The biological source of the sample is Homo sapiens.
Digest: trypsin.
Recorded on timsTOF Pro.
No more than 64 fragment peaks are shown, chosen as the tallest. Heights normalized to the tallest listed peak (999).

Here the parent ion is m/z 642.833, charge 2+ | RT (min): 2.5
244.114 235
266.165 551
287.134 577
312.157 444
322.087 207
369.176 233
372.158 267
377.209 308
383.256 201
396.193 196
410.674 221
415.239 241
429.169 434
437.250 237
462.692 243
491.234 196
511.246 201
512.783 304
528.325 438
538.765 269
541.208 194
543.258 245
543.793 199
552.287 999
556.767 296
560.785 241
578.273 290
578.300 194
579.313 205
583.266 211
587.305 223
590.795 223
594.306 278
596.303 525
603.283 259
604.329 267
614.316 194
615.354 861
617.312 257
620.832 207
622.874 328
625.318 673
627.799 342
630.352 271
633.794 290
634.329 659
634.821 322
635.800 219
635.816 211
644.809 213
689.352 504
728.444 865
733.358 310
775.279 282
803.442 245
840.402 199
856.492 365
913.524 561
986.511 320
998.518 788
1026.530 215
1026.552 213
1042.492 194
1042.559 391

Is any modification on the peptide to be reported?
None.

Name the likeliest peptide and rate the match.
NQEGQISGARPK 0.99

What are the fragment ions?
528.325 -> y5 | 615.354 -> y6 | 728.444 -> y7 | 856.492 -> y8 | 913.524 -> y9 | 1042.559 -> y10 | 372.158 -> b3 | 429.169 -> b4 | 512.783 -> y10-H2O++ | 560.785 -> b11-H2O++ | 634.329 -> parent-NH3++

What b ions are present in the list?
b3 and b4.

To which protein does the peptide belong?
BTB/POZ domain-containing protein 8 (BTBD8, Q5XKL5), residues 683 to 694.

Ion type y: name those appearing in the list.
y5, y6, y7, y8, y9 and y10.

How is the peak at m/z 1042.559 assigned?
The ion y10 gives the peak at m/z 1042.559; it corresponds to the last 10 residues (EGQISGARPK), charge 1+.